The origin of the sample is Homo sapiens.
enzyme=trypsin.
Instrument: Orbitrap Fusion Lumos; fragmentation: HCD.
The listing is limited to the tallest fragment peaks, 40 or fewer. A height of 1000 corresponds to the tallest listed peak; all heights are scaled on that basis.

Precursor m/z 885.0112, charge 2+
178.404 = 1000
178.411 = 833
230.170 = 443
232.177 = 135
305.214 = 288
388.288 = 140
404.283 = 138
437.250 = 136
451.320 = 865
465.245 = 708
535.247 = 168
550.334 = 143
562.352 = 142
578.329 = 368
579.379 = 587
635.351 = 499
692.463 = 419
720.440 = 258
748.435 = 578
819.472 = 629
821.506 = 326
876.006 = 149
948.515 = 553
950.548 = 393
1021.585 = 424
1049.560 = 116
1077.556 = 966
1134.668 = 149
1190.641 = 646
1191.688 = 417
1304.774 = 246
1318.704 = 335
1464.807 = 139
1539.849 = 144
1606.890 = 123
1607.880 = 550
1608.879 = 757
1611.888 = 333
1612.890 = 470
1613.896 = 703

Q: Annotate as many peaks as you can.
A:
  305.214 cleaved tag
  437.250 a1
  451.320 y1
  465.245 b1
  550.334 a2
  562.352 y2-NH3
  578.329 b2
  579.379 y2
  635.351 b3
  692.463 y3
  720.440 a4
  748.435 b4
  819.472 b5
  821.506 y4
  876.006 parent-H2O^2
  948.515 b6
  950.548 y5
  1021.585 y6
  1049.560 a7
  1077.556 b7
  1134.668 y7
  1190.641 b8
  1191.688 y8
  1304.774 y9
  1318.704 b9

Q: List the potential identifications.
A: (+304.21)-C(+57.02)LGLAEEIQK(+304.21)
Certainty: very high

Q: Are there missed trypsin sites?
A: None were missed.

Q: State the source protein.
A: Biliverdin reductase A (BLVRA, P53004), residues 281 to 290.